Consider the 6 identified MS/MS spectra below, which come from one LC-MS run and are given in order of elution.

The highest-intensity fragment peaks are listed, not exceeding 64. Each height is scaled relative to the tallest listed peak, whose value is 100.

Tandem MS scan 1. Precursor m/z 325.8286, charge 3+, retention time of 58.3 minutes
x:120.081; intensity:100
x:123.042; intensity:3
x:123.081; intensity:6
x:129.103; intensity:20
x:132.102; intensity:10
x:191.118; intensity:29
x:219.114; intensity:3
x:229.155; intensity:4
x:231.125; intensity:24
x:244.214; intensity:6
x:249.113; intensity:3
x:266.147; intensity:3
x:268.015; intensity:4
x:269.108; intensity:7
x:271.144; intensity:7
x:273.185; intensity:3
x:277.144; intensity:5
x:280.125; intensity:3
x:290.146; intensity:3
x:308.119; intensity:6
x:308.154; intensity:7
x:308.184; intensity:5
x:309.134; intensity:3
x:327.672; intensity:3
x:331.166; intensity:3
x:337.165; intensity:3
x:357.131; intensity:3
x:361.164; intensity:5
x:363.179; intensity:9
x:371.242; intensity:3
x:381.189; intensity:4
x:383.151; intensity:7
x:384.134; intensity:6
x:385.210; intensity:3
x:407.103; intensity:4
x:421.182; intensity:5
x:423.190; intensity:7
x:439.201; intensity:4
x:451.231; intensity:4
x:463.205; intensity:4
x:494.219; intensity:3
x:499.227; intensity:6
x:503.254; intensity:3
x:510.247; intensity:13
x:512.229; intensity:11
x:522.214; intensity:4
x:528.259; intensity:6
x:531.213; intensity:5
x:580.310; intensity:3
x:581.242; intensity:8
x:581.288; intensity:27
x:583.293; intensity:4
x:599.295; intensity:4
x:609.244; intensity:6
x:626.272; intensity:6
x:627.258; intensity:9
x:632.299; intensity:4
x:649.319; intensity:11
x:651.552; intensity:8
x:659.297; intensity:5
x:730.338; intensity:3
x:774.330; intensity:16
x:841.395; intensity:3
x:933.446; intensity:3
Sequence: AFDKHMNL - 0.85
Ions assigned:
x:120.081; intensity:100; ann:immonium F
x:123.042; intensity:3; ann:?
x:123.081; intensity:6; ann:?
x:129.103; intensity:20; ann:?
x:132.102; intensity:10; ann:y1
x:191.118; intensity:29; ann:a2
x:219.114; intensity:3; ann:b2
x:229.155; intensity:4; ann:?
x:231.125; intensity:24; ann:?
x:244.214; intensity:6; ann:?
x:249.113; intensity:3; ann:y4-NH3++
x:266.147; intensity:3; ann:?
x:268.015; intensity:4; ann:?
x:269.108; intensity:7; ann:?
x:271.144; intensity:7; ann:?
x:273.185; intensity:3; ann:?
x:277.144; intensity:5; ann:?
x:280.125; intensity:3; ann:?
x:290.146; intensity:3; ann:?
x:308.119; intensity:6; ann:?
x:308.154; intensity:7; ann:?
x:308.184; intensity:5; ann:?
x:309.134; intensity:3; ann:?
x:327.672; intensity:3; ann:?
x:331.166; intensity:3; ann:?
x:337.165; intensity:3; ann:?
x:357.131; intensity:3; ann:?
x:361.164; intensity:5; ann:?
x:363.179; intensity:9; ann:?
x:371.242; intensity:3; ann:?
x:381.189; intensity:4; ann:internal DKH
x:383.151; intensity:7; ann:internal HMN
x:384.134; intensity:6; ann:?
x:385.210; intensity:3; ann:?
x:407.103; intensity:4; ann:?
x:421.182; intensity:5; ann:?
x:423.190; intensity:7; ann:?
x:439.201; intensity:4; ann:?
x:451.231; intensity:4; ann:?
x:463.205; intensity:4; ann:?
x:494.219; intensity:3; ann:?
x:499.227; intensity:6; ann:?
x:503.254; intensity:3; ann:?
x:510.247; intensity:13; ann:?
x:512.229; intensity:11; ann:internal DKHM
x:522.214; intensity:4; ann:?
x:528.259; intensity:6; ann:internal FDKH
x:531.213; intensity:5; ann:?
x:580.310; intensity:3; ann:?
x:581.242; intensity:8; ann:?
x:581.288; intensity:27; ann:b5-H2O
x:583.293; intensity:4; ann:?
x:599.295; intensity:4; ann:b5
x:609.244; intensity:6; ann:?
x:626.272; intensity:6; ann:?
x:627.258; intensity:9; ann:?
x:632.299; intensity:4; ann:?
x:649.319; intensity:11; ann:?
x:651.552; intensity:8; ann:?
x:659.297; intensity:5; ann:?
x:730.338; intensity:3; ann:b6
x:774.330; intensity:16; ann:?
x:841.395; intensity:3; ann:?
x:933.446; intensity:3; ann:?

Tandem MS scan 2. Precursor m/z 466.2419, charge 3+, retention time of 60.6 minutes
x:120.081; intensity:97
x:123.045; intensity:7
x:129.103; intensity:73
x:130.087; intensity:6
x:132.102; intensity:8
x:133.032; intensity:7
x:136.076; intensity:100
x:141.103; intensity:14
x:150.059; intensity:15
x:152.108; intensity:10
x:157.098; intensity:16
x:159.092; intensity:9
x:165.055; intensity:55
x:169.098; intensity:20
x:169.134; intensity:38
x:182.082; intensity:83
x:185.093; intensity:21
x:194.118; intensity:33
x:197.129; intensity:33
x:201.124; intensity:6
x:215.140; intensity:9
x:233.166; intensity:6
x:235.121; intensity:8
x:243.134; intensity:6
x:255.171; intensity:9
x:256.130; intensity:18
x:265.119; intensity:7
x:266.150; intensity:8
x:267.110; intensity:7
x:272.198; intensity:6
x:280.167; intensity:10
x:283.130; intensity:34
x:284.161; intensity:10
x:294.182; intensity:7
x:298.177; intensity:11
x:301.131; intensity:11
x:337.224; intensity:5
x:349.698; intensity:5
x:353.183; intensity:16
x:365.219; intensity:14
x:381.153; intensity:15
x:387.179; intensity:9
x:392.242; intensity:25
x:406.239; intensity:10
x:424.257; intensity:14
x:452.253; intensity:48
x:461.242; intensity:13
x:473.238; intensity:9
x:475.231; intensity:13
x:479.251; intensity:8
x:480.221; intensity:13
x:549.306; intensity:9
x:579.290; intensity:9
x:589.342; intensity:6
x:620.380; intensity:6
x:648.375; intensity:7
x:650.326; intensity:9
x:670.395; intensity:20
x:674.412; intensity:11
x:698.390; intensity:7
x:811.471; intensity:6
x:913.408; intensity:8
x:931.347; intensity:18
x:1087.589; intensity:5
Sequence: LPRLHGHFEQY - 0.90
Ions assigned:
x:120.081; intensity:97; ann:immonium F
x:123.045; intensity:7; ann:?
x:129.103; intensity:73; ann:?
x:130.087; intensity:6; ann:?
x:132.102; intensity:8; ann:?
x:133.032; intensity:7; ann:?
x:136.076; intensity:100; ann:immonium Y
x:141.103; intensity:14; ann:?
x:150.059; intensity:15; ann:?
x:152.108; intensity:10; ann:?
x:157.098; intensity:16; ann:?
x:159.092; intensity:9; ann:?
x:165.055; intensity:55; ann:?
x:169.098; intensity:20; ann:?
x:169.134; intensity:38; ann:?
x:182.082; intensity:83; ann:y1
x:185.093; intensity:21; ann:?
x:194.118; intensity:33; ann:?
x:197.129; intensity:33; ann:?
x:201.124; intensity:6; ann:?
x:215.140; intensity:9; ann:?
x:233.166; intensity:6; ann:?
x:235.121; intensity:8; ann:?
x:243.134; intensity:6; ann:?
x:255.171; intensity:9; ann:?
x:256.130; intensity:18; ann:?
x:265.119; intensity:7; ann:?
x:266.150; intensity:8; ann:?
x:267.110; intensity:7; ann:?
x:272.198; intensity:6; ann:?
x:280.167; intensity:10; ann:?
x:283.130; intensity:34; ann:?
x:284.161; intensity:10; ann:?
x:294.182; intensity:7; ann:?
x:298.177; intensity:11; ann:?
x:301.131; intensity:11; ann:?
x:337.224; intensity:5; ann:?
x:349.698; intensity:5; ann:?
x:353.183; intensity:16; ann:?
x:365.219; intensity:14; ann:?
x:381.153; intensity:15; ann:?
x:387.179; intensity:9; ann:?
x:392.242; intensity:25; ann:?
x:406.239; intensity:10; ann:b7++
x:424.257; intensity:14; ann:?
x:452.253; intensity:48; ann:?
x:461.242; intensity:13; ann:?
x:473.238; intensity:9; ann:?
x:475.231; intensity:13; ann:?
x:479.251; intensity:8; ann:?
x:480.221; intensity:13; ann:?
x:549.306; intensity:9; ann:?
x:579.290; intensity:9; ann:?
x:589.342; intensity:6; ann:?
x:620.380; intensity:6; ann:?
x:648.375; intensity:7; ann:?
x:650.326; intensity:9; ann:?
x:670.395; intensity:20; ann:?
x:674.412; intensity:11; ann:b6
x:698.390; intensity:7; ann:internal PRLHGH
x:811.471; intensity:6; ann:b7
x:913.408; intensity:8; ann:?
x:931.347; intensity:18; ann:?
x:1087.589; intensity:5; ann:b9

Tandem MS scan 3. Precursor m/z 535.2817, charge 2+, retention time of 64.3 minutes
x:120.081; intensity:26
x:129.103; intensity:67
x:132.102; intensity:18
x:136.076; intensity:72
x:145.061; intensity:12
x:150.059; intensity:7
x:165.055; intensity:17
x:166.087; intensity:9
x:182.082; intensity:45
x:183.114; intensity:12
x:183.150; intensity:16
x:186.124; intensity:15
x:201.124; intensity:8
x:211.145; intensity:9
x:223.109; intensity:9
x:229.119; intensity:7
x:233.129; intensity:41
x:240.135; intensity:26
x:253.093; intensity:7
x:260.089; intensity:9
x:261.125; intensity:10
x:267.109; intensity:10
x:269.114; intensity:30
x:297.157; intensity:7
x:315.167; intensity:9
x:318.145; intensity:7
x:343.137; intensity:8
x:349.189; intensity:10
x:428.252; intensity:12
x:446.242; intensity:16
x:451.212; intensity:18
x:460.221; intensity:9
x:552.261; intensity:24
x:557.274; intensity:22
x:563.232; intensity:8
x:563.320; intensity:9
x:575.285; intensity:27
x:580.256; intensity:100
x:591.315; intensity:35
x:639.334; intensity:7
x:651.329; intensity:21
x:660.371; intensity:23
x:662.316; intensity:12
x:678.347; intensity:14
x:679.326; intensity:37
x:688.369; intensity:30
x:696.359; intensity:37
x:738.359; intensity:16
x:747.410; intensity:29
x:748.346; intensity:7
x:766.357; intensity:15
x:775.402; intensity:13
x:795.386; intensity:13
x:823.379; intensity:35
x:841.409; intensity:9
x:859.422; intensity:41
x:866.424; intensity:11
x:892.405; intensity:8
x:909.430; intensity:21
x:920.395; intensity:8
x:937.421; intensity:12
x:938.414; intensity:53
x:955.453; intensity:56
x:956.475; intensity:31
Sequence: IPYGKEISY - 0.99
Ions assigned:
x:120.081; intensity:26; ann:?
x:129.103; intensity:67; ann:?
x:132.102; intensity:18; ann:?
x:136.076; intensity:72; ann:immonium Y
x:145.061; intensity:12; ann:?
x:150.059; intensity:7; ann:?
x:165.055; intensity:17; ann:?
x:166.087; intensity:9; ann:?
x:182.082; intensity:45; ann:y1
x:183.114; intensity:12; ann:?
x:183.150; intensity:16; ann:a2
x:186.124; intensity:15; ann:?
x:201.124; intensity:8; ann:?
x:211.145; intensity:9; ann:b2
x:223.109; intensity:9; ann:?
x:229.119; intensity:7; ann:?
x:233.129; intensity:41; ann:?
x:240.135; intensity:26; ann:?
x:253.093; intensity:7; ann:?
x:260.089; intensity:9; ann:?
x:261.125; intensity:10; ann:?
x:267.109; intensity:10; ann:?
x:269.114; intensity:30; ann:y2
x:297.157; intensity:7; ann:internal GKE-H2O
x:315.167; intensity:9; ann:internal GKE
x:318.145; intensity:7; ann:internal PYG
x:343.137; intensity:8; ann:?
x:349.189; intensity:10; ann:internal YGK
x:428.252; intensity:12; ann:internal GKEI
x:446.242; intensity:16; ann:internal PYGK
x:451.212; intensity:18; ann:?
x:460.221; intensity:9; ann:?
x:552.261; intensity:24; ann:?
x:557.274; intensity:22; ann:?
x:563.232; intensity:8; ann:?
x:563.320; intensity:9; ann:?
x:575.285; intensity:27; ann:internal PYGKE
x:580.256; intensity:100; ann:?
x:591.315; intensity:35; ann:?
x:639.334; intensity:7; ann:y5
x:651.329; intensity:21; ann:?
x:660.371; intensity:23; ann:a6
x:662.316; intensity:12; ann:?
x:678.347; intensity:14; ann:y6-H2O
x:679.326; intensity:37; ann:y6-NH3
x:688.369; intensity:30; ann:b6
x:696.359; intensity:37; ann:y6
x:738.359; intensity:16; ann:?
x:747.410; intensity:29; ann:?
x:748.346; intensity:7; ann:?
x:766.357; intensity:15; ann:?
x:775.402; intensity:13; ann:?
x:795.386; intensity:13; ann:?
x:823.379; intensity:35; ann:?
x:841.409; intensity:9; ann:y7-H2O
x:859.422; intensity:41; ann:y7
x:866.424; intensity:11; ann:?
x:892.405; intensity:8; ann:?
x:909.430; intensity:21; ann:?
x:920.395; intensity:8; ann:?
x:937.421; intensity:12; ann:?
x:938.414; intensity:53; ann:?
x:955.453; intensity:56; ann:?
x:956.475; intensity:31; ann:y8
Likely co-fragmented peptide: RYMEVSGNL/2 at m/z 534.76, with y1 132.102, b3 451.212, b4 580.256, b6 766.357, b7 823.379, b8 937.421

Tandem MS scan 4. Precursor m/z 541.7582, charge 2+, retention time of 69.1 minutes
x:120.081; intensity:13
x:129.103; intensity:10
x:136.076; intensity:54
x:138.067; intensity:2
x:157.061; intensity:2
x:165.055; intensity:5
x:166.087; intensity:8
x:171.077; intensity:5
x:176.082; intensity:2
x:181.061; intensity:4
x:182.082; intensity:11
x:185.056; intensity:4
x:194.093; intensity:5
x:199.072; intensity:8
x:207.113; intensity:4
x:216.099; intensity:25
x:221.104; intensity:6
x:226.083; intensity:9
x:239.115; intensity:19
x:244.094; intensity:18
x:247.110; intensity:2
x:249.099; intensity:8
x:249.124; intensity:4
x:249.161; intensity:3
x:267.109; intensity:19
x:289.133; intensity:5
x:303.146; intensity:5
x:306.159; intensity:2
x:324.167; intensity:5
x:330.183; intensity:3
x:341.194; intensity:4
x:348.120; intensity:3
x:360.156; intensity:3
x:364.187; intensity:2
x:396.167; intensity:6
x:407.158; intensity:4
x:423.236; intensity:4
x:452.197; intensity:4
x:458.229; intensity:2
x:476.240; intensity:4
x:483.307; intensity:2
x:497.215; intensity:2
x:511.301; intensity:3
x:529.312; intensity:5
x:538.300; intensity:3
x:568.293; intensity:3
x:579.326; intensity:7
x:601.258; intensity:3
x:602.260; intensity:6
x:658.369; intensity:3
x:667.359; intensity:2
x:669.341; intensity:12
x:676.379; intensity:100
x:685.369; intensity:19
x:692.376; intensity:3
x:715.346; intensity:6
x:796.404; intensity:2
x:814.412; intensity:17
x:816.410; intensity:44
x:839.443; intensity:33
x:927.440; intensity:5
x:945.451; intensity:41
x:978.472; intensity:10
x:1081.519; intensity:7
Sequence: HEFTVYRM - 0.99
Ions assigned:
x:120.081; intensity:13; ann:immonium F
x:129.103; intensity:10; ann:?
x:136.076; intensity:54; ann:immonium Y
x:138.067; intensity:2; ann:?
x:157.061; intensity:2; ann:?
x:165.055; intensity:5; ann:?
x:166.087; intensity:8; ann:?
x:171.077; intensity:5; ann:?
x:176.082; intensity:2; ann:?
x:181.061; intensity:4; ann:?
x:182.082; intensity:11; ann:?
x:185.056; intensity:4; ann:?
x:194.093; intensity:5; ann:?
x:199.072; intensity:8; ann:?
x:207.113; intensity:4; ann:?
x:216.099; intensity:25; ann:?
x:221.104; intensity:6; ann:?
x:226.083; intensity:9; ann:?
x:239.115; intensity:19; ann:a2
x:244.094; intensity:18; ann:?
x:247.110; intensity:2; ann:?
x:249.099; intensity:8; ann:b2-H2O
x:249.124; intensity:4; ann:?
x:249.161; intensity:3; ann:?
x:267.109; intensity:19; ann:b2
x:289.133; intensity:5; ann:y2-NH3
x:303.146; intensity:5; ann:?
x:306.159; intensity:2; ann:y2
x:324.167; intensity:5; ann:?
x:330.183; intensity:3; ann:?
x:341.194; intensity:4; ann:?
x:348.120; intensity:3; ann:?
x:360.156; intensity:3; ann:?
x:364.187; intensity:2; ann:internal TVY
x:396.167; intensity:6; ann:b3-H2O
x:407.158; intensity:4; ann:?
x:423.236; intensity:4; ann:?
x:452.197; intensity:4; ann:y3-NH3
x:458.229; intensity:2; ann:b7-H2O++
x:476.240; intensity:4; ann:?
x:483.307; intensity:2; ann:?
x:497.215; intensity:2; ann:b4-H2O
x:511.301; intensity:3; ann:?
x:529.312; intensity:5; ann:?
x:538.300; intensity:3; ann:?
x:568.293; intensity:3; ann:y4
x:579.326; intensity:7; ann:?
x:601.258; intensity:3; ann:?
x:602.260; intensity:6; ann:?
x:658.369; intensity:3; ann:?
x:667.359; intensity:2; ann:?
x:669.341; intensity:12; ann:y5
x:676.379; intensity:100; ann:?
x:685.369; intensity:19; ann:?
x:692.376; intensity:3; ann:?
x:715.346; intensity:6; ann:?
x:796.404; intensity:2; ann:?
x:814.412; intensity:17; ann:?
x:816.410; intensity:44; ann:y6
x:839.443; intensity:33; ann:?
x:927.440; intensity:5; ann:y7-H2O
x:945.451; intensity:41; ann:y7
x:978.472; intensity:10; ann:?
x:1081.519; intensity:7; ann:?
Likely co-fragmented peptide: NEYPSRVAF/2 at m/z 541.77, with y1 166.087, b2 244.094, b3 407.158, y5 579.326, y6 676.379, y7 839.443

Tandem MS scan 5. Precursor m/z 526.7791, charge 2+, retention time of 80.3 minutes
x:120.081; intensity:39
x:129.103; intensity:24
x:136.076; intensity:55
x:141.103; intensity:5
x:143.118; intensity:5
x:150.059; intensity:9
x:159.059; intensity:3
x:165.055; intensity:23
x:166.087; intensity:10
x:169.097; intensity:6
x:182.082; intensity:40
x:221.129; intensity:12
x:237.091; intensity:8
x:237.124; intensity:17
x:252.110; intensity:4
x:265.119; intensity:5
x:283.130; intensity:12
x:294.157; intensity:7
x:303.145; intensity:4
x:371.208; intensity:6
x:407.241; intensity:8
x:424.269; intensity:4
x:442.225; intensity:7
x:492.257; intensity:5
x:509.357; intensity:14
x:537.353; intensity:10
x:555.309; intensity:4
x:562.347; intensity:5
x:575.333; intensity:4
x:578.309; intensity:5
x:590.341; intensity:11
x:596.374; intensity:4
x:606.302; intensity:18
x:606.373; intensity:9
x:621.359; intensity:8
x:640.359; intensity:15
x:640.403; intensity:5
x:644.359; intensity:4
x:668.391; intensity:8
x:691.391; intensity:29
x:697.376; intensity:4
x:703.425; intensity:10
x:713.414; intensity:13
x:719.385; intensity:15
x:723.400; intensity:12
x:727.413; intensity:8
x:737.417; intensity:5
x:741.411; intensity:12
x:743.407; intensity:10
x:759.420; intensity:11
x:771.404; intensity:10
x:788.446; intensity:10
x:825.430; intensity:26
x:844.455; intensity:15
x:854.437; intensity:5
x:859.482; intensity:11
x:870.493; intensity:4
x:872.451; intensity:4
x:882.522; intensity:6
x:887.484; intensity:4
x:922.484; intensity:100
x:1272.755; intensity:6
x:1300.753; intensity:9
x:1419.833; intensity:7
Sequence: TYARNLPAF - 0.99
Ions assigned:
x:120.081; intensity:39; ann:immonium F
x:129.103; intensity:24; ann:?
x:136.076; intensity:55; ann:immonium Y
x:141.103; intensity:5; ann:?
x:143.118; intensity:5; ann:?
x:150.059; intensity:9; ann:?
x:159.059; intensity:3; ann:?
x:165.055; intensity:23; ann:?
x:166.087; intensity:10; ann:y1
x:169.097; intensity:6; ann:?
x:182.082; intensity:40; ann:?
x:221.129; intensity:12; ann:?
x:237.091; intensity:8; ann:?
x:237.124; intensity:17; ann:y2
x:252.110; intensity:4; ann:?
x:265.119; intensity:5; ann:b2
x:283.130; intensity:12; ann:?
x:294.157; intensity:7; ann:?
x:303.145; intensity:4; ann:?
x:371.208; intensity:6; ann:?
x:407.241; intensity:8; ann:?
x:424.269; intensity:4; ann:?
x:442.225; intensity:7; ann:?
x:492.257; intensity:5; ann:b4
x:509.357; intensity:14; ann:?
x:537.353; intensity:10; ann:?
x:555.309; intensity:4; ann:?
x:562.347; intensity:5; ann:?
x:575.333; intensity:4; ann:?
x:578.309; intensity:5; ann:a5
x:590.341; intensity:11; ann:?
x:596.374; intensity:4; ann:?
x:606.302; intensity:18; ann:b5
x:606.373; intensity:9; ann:?
x:621.359; intensity:8; ann:?
x:640.359; intensity:15; ann:?
x:640.403; intensity:5; ann:?
x:644.359; intensity:4; ann:?
x:668.391; intensity:8; ann:?
x:691.391; intensity:29; ann:a6
x:697.376; intensity:4; ann:?
x:703.425; intensity:10; ann:?
x:713.414; intensity:13; ann:?
x:719.385; intensity:15; ann:b6
x:723.400; intensity:12; ann:?
x:727.413; intensity:8; ann:?
x:737.417; intensity:5; ann:?
x:741.411; intensity:12; ann:?
x:743.407; intensity:10; ann:?
x:759.420; intensity:11; ann:?
x:771.404; intensity:10; ann:?
x:788.446; intensity:10; ann:y7
x:825.430; intensity:26; ann:?
x:844.455; intensity:15; ann:?
x:854.437; intensity:5; ann:?
x:859.482; intensity:11; ann:a8
x:870.493; intensity:4; ann:?
x:872.451; intensity:4; ann:?
x:882.522; intensity:6; ann:?
x:887.484; intensity:4; ann:b8
x:922.484; intensity:100; ann:?
x:1272.755; intensity:6; ann:?
x:1300.753; intensity:9; ann:?
x:1419.833; intensity:7; ann:?

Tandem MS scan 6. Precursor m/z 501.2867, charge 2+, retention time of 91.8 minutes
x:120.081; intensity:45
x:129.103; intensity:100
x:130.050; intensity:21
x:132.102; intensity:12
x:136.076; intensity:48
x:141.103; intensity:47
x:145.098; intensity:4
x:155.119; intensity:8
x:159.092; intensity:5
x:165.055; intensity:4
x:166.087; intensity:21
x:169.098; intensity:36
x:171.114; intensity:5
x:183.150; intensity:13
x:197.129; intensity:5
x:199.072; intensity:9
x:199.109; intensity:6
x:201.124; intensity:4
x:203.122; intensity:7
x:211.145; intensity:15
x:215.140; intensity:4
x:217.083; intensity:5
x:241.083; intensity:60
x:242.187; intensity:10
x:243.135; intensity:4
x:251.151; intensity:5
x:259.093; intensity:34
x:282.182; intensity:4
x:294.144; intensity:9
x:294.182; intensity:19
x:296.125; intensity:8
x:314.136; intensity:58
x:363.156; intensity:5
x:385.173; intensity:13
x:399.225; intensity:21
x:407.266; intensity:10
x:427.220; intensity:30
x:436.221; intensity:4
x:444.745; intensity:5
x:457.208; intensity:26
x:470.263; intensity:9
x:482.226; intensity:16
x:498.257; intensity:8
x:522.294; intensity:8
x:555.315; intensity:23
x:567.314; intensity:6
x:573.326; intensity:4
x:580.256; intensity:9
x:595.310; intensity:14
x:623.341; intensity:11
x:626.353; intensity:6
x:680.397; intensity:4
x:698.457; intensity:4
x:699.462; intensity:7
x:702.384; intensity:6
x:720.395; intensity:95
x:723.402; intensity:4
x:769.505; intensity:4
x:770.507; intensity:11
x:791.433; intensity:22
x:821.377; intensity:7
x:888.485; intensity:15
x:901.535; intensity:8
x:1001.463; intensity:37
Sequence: IPAPTDLKF - 0.99
Ions assigned:
x:120.081; intensity:45; ann:immonium F
x:129.103; intensity:100; ann:?
x:130.050; intensity:21; ann:?
x:132.102; intensity:12; ann:?
x:136.076; intensity:48; ann:?
x:141.103; intensity:47; ann:?
x:145.098; intensity:4; ann:?
x:155.119; intensity:8; ann:?
x:159.092; intensity:5; ann:?
x:165.055; intensity:4; ann:?
x:166.087; intensity:21; ann:y1
x:169.098; intensity:36; ann:?
x:171.114; intensity:5; ann:?
x:183.150; intensity:13; ann:a2
x:197.129; intensity:5; ann:?
x:199.072; intensity:9; ann:?
x:199.109; intensity:6; ann:?
x:201.124; intensity:4; ann:?
x:203.122; intensity:7; ann:?
x:211.145; intensity:15; ann:b2
x:215.140; intensity:4; ann:?
x:217.083; intensity:5; ann:?
x:241.083; intensity:60; ann:?
x:242.187; intensity:10; ann:?
x:243.135; intensity:4; ann:?
x:251.151; intensity:5; ann:?
x:259.093; intensity:34; ann:?
x:282.182; intensity:4; ann:b3
x:294.144; intensity:9; ann:?
x:294.182; intensity:19; ann:y2
x:296.125; intensity:8; ann:internal PTD-H2O
x:314.136; intensity:58; ann:internal PTD
x:363.156; intensity:5; ann:?
x:385.173; intensity:13; ann:internal APTD
x:399.225; intensity:21; ann:?
x:407.266; intensity:10; ann:y3
x:427.220; intensity:30; ann:internal PTDL
x:436.221; intensity:4; ann:?
x:444.745; intensity:5; ann:y8++
x:457.208; intensity:26; ann:?
x:470.263; intensity:9; ann:?
x:482.226; intensity:16; ann:internal PAPTD
x:498.257; intensity:8; ann:?
x:522.294; intensity:8; ann:y4
x:555.315; intensity:23; ann:internal PTDLK
x:567.314; intensity:6; ann:a6
x:573.326; intensity:4; ann:?
x:580.256; intensity:9; ann:?
x:595.310; intensity:14; ann:b6
x:623.341; intensity:11; ann:y5
x:626.353; intensity:6; ann:?
x:680.397; intensity:4; ann:?
x:698.457; intensity:4; ann:?
x:699.462; intensity:7; ann:?
x:702.384; intensity:6; ann:y6-H2O
x:720.395; intensity:95; ann:y6
x:723.402; intensity:4; ann:?
x:769.505; intensity:4; ann:?
x:770.507; intensity:11; ann:?
x:791.433; intensity:22; ann:y7
x:821.377; intensity:7; ann:?
x:888.485; intensity:15; ann:y8
x:901.535; intensity:8; ann:?
x:1001.463; intensity:37; ann:?

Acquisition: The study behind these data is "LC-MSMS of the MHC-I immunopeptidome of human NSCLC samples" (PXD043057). Species: Homo sapiens. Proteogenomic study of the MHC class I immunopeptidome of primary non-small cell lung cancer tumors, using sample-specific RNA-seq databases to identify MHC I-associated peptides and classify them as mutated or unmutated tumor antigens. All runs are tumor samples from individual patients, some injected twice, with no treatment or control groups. Sample conditions: material: lung tumor tissue; clinical group: non-small cell lung carcinoma; extract: MHC class I immunoprecipitation (W6/32), eluted peptides. The spectra come from peptides that were not subjected to protease digestion. The instrument in this experiment was orbitrap.